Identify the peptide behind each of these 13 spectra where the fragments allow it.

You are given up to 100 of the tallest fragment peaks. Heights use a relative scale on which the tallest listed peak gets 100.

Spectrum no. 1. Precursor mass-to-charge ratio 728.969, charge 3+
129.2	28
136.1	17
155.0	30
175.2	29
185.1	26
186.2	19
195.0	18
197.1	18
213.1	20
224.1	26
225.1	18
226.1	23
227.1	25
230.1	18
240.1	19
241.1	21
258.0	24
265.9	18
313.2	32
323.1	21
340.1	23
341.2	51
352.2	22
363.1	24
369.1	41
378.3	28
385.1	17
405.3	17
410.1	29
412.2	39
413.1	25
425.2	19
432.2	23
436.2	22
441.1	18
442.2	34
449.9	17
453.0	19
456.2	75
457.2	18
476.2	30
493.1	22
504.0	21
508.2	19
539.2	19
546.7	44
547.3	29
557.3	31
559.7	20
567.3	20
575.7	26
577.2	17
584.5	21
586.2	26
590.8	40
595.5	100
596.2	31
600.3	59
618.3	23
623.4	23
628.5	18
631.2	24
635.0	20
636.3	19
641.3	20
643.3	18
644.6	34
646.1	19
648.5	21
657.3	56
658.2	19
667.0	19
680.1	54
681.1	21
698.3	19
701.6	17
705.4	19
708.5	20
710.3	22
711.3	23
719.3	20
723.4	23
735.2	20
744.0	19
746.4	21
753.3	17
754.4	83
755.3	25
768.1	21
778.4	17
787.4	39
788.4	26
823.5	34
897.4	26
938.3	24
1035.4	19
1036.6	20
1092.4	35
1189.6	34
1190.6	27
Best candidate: unassigned

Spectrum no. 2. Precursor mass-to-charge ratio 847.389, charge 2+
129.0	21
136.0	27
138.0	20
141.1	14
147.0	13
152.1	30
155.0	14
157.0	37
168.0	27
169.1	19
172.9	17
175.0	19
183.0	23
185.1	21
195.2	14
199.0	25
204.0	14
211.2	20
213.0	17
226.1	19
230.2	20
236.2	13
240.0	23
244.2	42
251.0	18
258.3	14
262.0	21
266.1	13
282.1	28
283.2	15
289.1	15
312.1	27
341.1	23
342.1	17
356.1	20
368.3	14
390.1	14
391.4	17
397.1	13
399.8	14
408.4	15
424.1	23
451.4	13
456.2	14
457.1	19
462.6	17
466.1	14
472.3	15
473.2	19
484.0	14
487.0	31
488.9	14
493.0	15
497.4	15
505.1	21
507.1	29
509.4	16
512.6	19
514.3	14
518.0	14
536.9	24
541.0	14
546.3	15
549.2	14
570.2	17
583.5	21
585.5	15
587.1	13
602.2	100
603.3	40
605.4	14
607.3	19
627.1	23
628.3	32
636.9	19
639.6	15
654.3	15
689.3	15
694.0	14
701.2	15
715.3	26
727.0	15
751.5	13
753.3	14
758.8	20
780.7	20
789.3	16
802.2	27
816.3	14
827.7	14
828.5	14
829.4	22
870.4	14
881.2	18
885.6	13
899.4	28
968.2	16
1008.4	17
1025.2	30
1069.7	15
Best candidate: ALGSLEGS[Phospho]PSLPDQDK (confidence 0.95)
Modifications: phosphorylation on S8
Intensity explained: 19%
Interpreted peaks: 129.0 -> y1-18 | 147.0 -> y1 | 157.0 -> a2 | 185.1 -> b2 | 262.0 -> y2 | 390.1 -> y3 | 505.1 -> y4 | 602.2 -> y5 | 603.3 -> y5 M+1 | 628.3 -> b7 | 715.3 -> y6 | 899.4 -> y8

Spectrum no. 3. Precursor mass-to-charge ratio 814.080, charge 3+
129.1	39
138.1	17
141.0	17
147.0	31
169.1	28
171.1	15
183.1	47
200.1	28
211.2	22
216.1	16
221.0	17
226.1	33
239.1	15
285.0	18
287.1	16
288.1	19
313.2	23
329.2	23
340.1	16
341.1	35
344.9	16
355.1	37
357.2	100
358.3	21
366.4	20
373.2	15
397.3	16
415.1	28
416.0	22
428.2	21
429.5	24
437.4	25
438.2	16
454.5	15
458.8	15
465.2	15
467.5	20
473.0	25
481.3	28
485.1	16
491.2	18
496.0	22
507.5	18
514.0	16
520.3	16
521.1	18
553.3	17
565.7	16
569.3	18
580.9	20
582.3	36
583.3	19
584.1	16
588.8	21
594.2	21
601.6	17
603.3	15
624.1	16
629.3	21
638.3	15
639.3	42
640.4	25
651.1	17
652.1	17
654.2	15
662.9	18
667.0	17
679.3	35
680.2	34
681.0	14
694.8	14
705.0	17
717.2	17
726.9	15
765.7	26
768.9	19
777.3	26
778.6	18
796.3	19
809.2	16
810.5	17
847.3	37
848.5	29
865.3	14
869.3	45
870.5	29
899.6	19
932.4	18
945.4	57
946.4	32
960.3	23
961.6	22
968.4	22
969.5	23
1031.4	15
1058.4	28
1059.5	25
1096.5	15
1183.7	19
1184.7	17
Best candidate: SPRPTS[Phospho]APAIAQSQVTEGPGAPIK (confidence 0.40); or S[Phospho]PRPTSAPAIAQSQVTEGPGAPIK (confidence 0.30); or SPRPT[Phospho]SAPAIAQSQVTEGPGAPIK (confidence 0.30)
The peaks do not settle the modification site.
Interpreted peaks (top candidate): 129.1 -> y1-18 | 147.0 -> y1 | 171.1 -> b3(2+) | 340.1 -> y3-17 or b7-98(2+) | 341.1 -> b3 | 357.2 -> y3 | 358.3 -> y3 M+1 | 428.2 -> y4 | 582.3 -> y6 | 629.3 -> b12(2+) | 639.3 -> y7 | 679.3 -> b7-98 | 777.3 -> b7 | 847.3 -> b9-98 | 869.3 -> y9 | 870.5 -> y9 M+1 | 945.4 -> b9 | 946.4 -> b9 M+1 | 968.4 -> y10 | 1058.4 -> b10 | 1096.5 -> y11

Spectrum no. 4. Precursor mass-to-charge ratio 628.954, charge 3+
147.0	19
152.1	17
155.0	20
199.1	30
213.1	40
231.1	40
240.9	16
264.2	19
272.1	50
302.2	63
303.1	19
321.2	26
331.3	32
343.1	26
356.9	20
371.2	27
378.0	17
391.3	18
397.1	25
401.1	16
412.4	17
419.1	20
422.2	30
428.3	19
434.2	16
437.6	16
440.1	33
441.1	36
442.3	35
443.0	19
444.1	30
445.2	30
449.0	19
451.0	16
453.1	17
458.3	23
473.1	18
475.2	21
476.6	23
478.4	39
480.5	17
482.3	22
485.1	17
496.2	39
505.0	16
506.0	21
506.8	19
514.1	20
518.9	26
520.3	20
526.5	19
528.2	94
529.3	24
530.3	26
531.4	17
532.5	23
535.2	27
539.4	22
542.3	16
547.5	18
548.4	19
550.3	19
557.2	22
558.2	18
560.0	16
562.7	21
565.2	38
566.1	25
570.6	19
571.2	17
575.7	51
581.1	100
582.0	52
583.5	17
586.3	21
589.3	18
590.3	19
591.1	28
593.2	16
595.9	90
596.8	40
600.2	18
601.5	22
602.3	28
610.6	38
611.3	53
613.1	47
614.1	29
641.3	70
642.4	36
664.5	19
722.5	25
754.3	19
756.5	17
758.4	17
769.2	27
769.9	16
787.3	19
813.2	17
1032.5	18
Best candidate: not identified

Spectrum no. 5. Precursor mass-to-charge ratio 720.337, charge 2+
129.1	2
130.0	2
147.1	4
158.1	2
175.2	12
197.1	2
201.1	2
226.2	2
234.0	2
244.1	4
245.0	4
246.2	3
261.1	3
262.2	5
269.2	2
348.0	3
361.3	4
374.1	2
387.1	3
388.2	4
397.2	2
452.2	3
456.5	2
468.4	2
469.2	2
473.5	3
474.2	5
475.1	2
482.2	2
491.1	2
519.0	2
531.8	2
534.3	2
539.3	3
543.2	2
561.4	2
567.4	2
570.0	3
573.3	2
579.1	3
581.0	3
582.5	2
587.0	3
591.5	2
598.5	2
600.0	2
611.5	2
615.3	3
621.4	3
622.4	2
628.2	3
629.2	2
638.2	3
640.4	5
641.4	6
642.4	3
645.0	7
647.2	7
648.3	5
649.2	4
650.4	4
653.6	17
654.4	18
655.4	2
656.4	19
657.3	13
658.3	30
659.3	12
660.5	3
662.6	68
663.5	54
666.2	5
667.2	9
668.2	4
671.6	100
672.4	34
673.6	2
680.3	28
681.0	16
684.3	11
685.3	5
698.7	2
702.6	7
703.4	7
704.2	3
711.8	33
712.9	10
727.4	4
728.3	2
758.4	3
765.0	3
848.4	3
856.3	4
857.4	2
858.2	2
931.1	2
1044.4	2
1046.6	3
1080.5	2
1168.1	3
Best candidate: QGSGRES[Phospho]PSLVSR (confidence 0.90); or QGSGRESPS[Phospho]LVSR (confidence 0.05)
The peaks do not settle the modification site.
Modifications: phosphorylation on S7
Intensity explained: 32%
Interpreted peaks (top candidate): 175.2 -> y1 | 244.1 -> y2-18 | 262.2 -> y2 | 361.3 -> y3 | 474.2 -> y4 | 475.1 -> y4 M+1 | 561.4 -> y5 | 615.3 -> b6 | 640.4 -> y6-18 | 656.4 -> y12(2+) | 658.3 -> y6 | 659.3 -> y6 M+1 | 671.6 -> precursor-98(2+) | 684.3 -> b7-98 | 685.3 -> b7-98 M+1 | 727.4 -> y7-98 | 728.3 -> y7-98 M+1 | 856.3 -> y8-98 | 857.4 -> y8-98 M+1 | 1080.5 -> b11-98

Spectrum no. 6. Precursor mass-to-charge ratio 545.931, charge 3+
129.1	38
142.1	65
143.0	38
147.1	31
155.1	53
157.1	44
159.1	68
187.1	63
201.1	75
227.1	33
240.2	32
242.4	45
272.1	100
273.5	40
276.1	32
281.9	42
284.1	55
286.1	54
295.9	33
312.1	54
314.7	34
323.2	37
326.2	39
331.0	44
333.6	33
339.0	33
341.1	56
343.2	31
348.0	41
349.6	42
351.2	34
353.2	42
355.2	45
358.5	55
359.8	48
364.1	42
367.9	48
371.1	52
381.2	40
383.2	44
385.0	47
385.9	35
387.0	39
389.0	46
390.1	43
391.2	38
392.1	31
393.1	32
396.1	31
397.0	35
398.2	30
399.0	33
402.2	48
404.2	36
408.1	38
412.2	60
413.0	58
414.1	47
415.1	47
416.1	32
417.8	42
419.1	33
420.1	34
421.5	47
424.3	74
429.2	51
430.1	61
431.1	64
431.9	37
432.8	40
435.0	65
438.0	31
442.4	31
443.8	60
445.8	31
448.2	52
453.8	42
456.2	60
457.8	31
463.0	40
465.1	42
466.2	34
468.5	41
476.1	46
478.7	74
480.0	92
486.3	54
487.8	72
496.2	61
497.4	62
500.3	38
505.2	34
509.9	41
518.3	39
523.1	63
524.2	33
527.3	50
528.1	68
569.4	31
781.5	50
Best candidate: unknown

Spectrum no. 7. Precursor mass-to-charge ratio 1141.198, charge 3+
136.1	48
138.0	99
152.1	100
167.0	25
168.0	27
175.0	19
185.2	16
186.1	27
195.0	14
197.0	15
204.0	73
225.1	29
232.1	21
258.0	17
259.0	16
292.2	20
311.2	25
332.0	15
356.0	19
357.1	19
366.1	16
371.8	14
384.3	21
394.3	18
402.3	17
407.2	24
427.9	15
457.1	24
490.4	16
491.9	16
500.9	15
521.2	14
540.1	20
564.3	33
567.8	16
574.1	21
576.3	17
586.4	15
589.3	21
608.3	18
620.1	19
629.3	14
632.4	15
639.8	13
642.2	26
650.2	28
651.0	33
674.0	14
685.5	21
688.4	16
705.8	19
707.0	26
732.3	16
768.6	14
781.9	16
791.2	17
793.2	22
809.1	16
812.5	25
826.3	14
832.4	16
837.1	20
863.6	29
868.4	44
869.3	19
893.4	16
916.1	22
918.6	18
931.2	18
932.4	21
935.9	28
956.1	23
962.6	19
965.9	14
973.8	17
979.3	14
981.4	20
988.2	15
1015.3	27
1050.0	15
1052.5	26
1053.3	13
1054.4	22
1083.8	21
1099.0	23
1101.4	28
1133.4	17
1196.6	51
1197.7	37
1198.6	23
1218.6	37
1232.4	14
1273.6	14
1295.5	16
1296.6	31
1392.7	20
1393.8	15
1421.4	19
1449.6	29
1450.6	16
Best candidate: none found

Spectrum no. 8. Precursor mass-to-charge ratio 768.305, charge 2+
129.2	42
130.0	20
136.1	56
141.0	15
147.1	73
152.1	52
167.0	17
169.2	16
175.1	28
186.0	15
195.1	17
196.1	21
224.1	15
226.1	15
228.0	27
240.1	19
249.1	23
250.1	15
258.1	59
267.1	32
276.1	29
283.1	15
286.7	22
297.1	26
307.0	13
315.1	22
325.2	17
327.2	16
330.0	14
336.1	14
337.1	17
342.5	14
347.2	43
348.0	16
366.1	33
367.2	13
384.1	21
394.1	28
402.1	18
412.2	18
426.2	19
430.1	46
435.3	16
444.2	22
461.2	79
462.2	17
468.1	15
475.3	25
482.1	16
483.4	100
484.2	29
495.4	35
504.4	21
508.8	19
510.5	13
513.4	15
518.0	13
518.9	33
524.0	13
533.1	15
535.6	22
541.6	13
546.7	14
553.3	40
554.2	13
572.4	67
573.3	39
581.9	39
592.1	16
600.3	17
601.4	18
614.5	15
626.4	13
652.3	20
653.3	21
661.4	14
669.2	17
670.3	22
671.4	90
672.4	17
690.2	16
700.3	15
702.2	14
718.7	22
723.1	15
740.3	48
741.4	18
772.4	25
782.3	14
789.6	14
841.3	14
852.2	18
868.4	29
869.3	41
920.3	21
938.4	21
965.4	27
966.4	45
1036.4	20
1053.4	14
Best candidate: SSTGS[Phospho]PTS[Phospho]PINAEK (confidence 0.95)
Modifications: phosphorylation on S5 and phosphorylation on S8
Intensity explained: 29%
Interpreted peaks: 147.1 -> y1 or a2 | 175.1 -> b2 | 258.1 -> b3-18 | 276.1 -> y2 or b3 | 315.1 -> b4-18 | 347.2 -> y3 | 402.1 -> b5-98 | 444.2 -> y4-17 | 461.2 -> y4 | 462.2 -> y4 M+1 | 482.1 -> b5-18 | 518.9 -> y9(2+) | 553.3 -> y10-98(2+) | 600.3 -> b7-98 | 653.3 -> y6-18 | 671.4 -> y6 | 672.4 -> y6 M+1 | 740.3 -> y7-98 | 741.4 -> y7-98 M+1 | 938.4 -> y9-98 | 1036.4 -> y9

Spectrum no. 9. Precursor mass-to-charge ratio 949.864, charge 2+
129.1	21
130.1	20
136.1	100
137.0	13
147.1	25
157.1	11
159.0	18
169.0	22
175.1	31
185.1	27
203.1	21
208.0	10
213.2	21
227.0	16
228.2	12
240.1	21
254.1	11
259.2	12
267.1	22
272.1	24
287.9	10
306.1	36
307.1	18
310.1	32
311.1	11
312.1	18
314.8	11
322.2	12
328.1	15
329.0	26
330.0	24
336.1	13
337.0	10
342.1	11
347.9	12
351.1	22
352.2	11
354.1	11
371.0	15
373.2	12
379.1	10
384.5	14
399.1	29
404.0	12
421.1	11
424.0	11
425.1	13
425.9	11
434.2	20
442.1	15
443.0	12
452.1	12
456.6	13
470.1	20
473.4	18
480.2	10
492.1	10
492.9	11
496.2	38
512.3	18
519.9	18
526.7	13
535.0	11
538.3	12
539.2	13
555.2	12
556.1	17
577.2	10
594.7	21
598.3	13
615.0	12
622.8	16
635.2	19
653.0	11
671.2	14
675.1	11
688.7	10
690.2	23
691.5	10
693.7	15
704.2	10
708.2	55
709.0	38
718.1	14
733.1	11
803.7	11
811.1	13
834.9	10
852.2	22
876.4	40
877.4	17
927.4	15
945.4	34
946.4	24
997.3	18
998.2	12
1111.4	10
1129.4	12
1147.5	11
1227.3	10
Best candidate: TTSTS[Phospho]NPSS[Phospho]PAPDWYK (confidence 0.30); or TTS[Phospho]TSNPSS[Phospho]PAPDWYK (confidence 0.30); or TTST[Phospho]SNPSS[Phospho]PAPDWYK (confidence 0.15); or TTS[Phospho]TS[Phospho]NPSSPAPDWYK (confidence 0.05)
The peaks do not settle the modification site.
Interpreted peaks (top candidate): 129.1 -> y1-18 | 136.1 -> Y immonium | 147.1 -> y1 | 159.0 -> W immonium | 175.1 -> a2 | 185.1 -> b2-18 | 203.1 -> b2 | 272.1 -> b3-18 | 310.1 -> y2 | 373.2 -> b4-18 | 496.2 -> y3 | 708.2 -> y5 | 876.4 -> y7 | 877.4 -> y7 M+1 | 945.4 -> y8-98 | 946.4 -> y8-98 M+1

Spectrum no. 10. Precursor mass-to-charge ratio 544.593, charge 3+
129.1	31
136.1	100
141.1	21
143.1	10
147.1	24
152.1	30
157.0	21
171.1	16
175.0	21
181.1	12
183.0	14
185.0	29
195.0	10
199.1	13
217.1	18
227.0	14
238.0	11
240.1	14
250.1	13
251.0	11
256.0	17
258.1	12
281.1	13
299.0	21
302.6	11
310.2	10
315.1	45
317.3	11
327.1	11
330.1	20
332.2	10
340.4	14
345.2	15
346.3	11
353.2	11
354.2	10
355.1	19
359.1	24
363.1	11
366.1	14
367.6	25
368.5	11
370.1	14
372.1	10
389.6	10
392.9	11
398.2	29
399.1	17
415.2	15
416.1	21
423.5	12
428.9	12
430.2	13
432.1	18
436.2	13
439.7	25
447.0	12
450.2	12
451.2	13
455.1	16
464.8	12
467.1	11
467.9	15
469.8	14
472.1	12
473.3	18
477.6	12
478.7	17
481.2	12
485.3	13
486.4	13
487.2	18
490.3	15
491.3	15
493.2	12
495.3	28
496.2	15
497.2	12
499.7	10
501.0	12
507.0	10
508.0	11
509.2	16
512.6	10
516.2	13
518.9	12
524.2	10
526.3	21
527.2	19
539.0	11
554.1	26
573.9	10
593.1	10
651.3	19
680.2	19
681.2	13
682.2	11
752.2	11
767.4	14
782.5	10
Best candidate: SPAPSNPTLSPST[Phospho]PAK (confidence 0.70); or SPAPSNPTLSPS[Phospho]TPAK (confidence 0.20)
The peaks do not settle the modification site.
Interpreted peaks (top candidate): 129.1 -> y1-18 | 147.1 -> y1 | 185.0 -> b2 | 256.0 -> b3 | 315.1 -> y3 | 353.2 -> b4 | 398.2 -> y4-98 | 491.3 -> y9(2+) | 496.2 -> y4 | 554.1 -> b6 | 651.3 -> b7 | 680.2 -> y6

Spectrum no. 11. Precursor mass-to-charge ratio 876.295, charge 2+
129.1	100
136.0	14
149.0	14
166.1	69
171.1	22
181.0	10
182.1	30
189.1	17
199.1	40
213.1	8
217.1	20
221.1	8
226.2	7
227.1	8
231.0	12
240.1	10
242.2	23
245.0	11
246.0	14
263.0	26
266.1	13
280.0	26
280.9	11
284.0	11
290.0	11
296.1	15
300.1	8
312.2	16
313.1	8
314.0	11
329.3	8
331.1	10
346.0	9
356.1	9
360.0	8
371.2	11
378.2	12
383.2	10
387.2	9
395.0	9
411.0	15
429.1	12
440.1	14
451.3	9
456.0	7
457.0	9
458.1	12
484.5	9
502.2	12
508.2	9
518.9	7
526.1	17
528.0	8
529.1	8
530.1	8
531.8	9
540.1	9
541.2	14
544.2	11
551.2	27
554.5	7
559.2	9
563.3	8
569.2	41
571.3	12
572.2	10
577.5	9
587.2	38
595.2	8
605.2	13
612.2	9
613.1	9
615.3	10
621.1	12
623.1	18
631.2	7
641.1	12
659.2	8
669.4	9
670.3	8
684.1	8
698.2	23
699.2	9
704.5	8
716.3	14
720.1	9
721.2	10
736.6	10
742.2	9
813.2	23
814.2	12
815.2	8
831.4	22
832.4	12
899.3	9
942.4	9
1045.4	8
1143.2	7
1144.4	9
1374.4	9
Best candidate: ESLKEEDES[Phospho]DDDNM[Oxidation] (confidence 0.99)
Modifications: phosphorylation on S9 and oxidation on M14
Intensity explained: 33%
Interpreted peaks: 166.1 -> y1 | 189.1 -> a2 | 199.1 -> b2-18 | 217.1 -> b2 | 263.0 -> y2-17 | 280.0 -> y2 | 312.2 -> b3-18 | 395.0 -> y3 | 458.1 -> b4 | 559.2 -> a5 | 569.2 -> b5-18 | 587.2 -> b5 | 698.2 -> b6-18 | 716.3 -> b6 | 813.2 -> b7-18 | 814.2 -> b7-18 M+1 | 831.4 -> b7 | 832.4 -> b7 M+1 | 942.4 -> b8-18 | 1144.4 -> b10-98 | 1374.4 -> b12-98

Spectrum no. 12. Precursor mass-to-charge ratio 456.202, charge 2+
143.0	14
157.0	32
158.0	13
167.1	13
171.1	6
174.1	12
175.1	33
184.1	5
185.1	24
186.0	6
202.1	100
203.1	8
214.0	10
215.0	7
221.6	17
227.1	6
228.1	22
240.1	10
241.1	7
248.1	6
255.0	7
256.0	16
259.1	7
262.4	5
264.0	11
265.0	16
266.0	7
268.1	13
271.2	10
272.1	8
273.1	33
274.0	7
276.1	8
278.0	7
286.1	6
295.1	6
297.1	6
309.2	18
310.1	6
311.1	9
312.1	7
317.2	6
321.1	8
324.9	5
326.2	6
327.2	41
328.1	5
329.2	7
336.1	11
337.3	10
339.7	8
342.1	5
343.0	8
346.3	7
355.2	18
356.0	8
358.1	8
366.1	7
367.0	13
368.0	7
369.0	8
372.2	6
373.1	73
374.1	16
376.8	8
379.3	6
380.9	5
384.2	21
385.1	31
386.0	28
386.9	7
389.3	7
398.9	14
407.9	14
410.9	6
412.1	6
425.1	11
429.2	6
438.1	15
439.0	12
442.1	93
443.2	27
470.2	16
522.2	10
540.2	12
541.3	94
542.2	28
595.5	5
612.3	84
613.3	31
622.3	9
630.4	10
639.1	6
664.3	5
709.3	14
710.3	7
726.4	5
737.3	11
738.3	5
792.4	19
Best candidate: SNAVS[Phospho]PTR (confidence 0.99)
Modifications: phosphorylation on S5
Intensity explained: 51%
Interpreted peaks: 157.0 -> y1-18 | 174.1 -> a2 | 175.1 -> y1 | 184.1 -> b2-18 | 185.1 -> b2-17 | 202.1 -> b2 | 255.0 -> b3-18 | 256.0 -> b3-17 | 273.1 -> b3 | 276.1 -> y2 | 355.2 -> b4-17 or y3-18 | 372.2 -> b4 | 373.1 -> y3 | 374.1 -> y3 M+1 | 442.1 -> y4-98 | 443.2 -> y4-98 M+1 | 522.2 -> b5-17 or y4-18 | 540.2 -> y4 | 541.3 -> y5-98 | 542.2 -> y5-98 M+1 | 612.3 -> y6-98 | 613.3 -> y6-98 M+1 | 622.3 -> y5-17 | 726.4 -> y7-98 | 737.3 -> b7 | 738.3 -> b7 M+1

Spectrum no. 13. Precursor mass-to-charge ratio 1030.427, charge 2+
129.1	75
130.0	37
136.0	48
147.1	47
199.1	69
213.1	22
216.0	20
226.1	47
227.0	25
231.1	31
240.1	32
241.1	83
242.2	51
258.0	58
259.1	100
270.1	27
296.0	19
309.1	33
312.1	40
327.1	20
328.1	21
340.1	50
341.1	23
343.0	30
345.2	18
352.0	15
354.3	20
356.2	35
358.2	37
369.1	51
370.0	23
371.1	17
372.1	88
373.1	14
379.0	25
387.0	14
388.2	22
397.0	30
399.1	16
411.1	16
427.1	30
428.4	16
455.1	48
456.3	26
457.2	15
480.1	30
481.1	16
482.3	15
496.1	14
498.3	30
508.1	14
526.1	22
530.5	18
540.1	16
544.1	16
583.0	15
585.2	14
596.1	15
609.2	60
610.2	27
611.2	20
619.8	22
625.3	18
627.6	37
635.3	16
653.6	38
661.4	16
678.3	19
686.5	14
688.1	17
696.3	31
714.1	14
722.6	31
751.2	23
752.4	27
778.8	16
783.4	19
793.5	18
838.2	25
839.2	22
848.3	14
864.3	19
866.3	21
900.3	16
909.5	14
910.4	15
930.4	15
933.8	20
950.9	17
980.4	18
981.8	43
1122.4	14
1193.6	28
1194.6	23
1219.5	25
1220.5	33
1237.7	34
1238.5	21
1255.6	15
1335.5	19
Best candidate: EEVAS[Phospho]EPEEAASPTT[Phospho]PKK (confidence 0.85); or EEVAS[Phospho]EPEEAASPT[Phospho]TPKK (confidence 0.10)
The peaks do not settle the modification site.
Modifications: phosphorylation on S5 and phosphorylation on T15
Intensity explained: 30%
Interpreted peaks (top candidate): 129.1 -> y1-18 | 147.1 -> y1 | 231.1 -> a2 | 241.1 -> b2-18 | 259.1 -> b2 | 340.1 -> b3-18 | 354.3 -> y3-18 | 358.2 -> b3 | 372.1 -> y3 | 373.1 -> y3 M+1 | 411.1 -> b4-18 | 455.1 -> y4-98 | 498.3 -> b5-98 | 596.1 -> b5 | 619.8 -> y11(2+) or y12-98(2+) | 838.2 -> y7 | 909.5 -> y8 | 980.4 -> y9 | 981.8 -> precursor-98(2+) | 1237.7 -> y12-98 | 1335.5 -> y12

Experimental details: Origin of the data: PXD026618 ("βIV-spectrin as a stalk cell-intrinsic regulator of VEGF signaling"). Origin (species): Mus musculus. The study asks how the cytoskeletal protein betaIV-spectrin regulates sprouting angiogenesis and VEGF receptor 2 signaling. Proteomes and phosphoproteomes of control and betaIV-spectrin knockdown (shRNA) mouse embryonic endothelial cells were compared by label-free LC-MS/MS. Note that the instrument was Orbitrap Fusion Lumos. Expect fragment mass errors of up to 0.5 m/z.